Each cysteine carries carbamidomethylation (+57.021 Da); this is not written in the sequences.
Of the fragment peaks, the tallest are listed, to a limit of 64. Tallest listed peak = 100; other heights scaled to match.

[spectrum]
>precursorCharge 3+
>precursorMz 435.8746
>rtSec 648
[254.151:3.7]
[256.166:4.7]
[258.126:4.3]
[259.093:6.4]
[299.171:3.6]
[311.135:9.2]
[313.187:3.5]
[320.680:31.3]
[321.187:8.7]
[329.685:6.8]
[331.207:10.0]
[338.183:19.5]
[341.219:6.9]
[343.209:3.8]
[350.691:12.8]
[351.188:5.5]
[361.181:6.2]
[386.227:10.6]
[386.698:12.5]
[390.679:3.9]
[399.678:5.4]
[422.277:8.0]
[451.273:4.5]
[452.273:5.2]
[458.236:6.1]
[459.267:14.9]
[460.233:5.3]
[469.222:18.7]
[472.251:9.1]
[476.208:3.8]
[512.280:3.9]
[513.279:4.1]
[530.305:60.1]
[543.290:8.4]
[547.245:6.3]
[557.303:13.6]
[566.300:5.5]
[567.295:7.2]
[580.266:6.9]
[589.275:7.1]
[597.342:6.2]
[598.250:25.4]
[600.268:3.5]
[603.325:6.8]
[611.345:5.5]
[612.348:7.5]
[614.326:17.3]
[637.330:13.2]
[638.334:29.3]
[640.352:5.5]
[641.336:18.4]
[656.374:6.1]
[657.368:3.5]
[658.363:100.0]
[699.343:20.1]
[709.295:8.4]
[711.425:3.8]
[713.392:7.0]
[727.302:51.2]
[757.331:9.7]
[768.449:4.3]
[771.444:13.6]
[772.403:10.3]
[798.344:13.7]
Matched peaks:
- y3, 361.181
- y7++, 386.698
- y8++, 460.233
- y4, 476.208
- y5, 547.245
- y10-H2O++, 580.266
- y10++, 589.275
Sequences that fit:
1) GAEEFPKAN[Deamidated]GER (0.80)
Observed mass: 1304.602 Da

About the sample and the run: The sample was taken from Myxococcus xanthus. Sample details: material: cells; treatment: biotin 100 µM and cephalexin 35 µg/ml; time: 4 h; medium: 1% CTT liquid medium; extract: streptavidin enrichment of biotinylated proteins, on-bead tryptic digest. Digestion enzyme: trypsin. MS/MS on Orbitrap Exploris 480, fragmentation by HCD.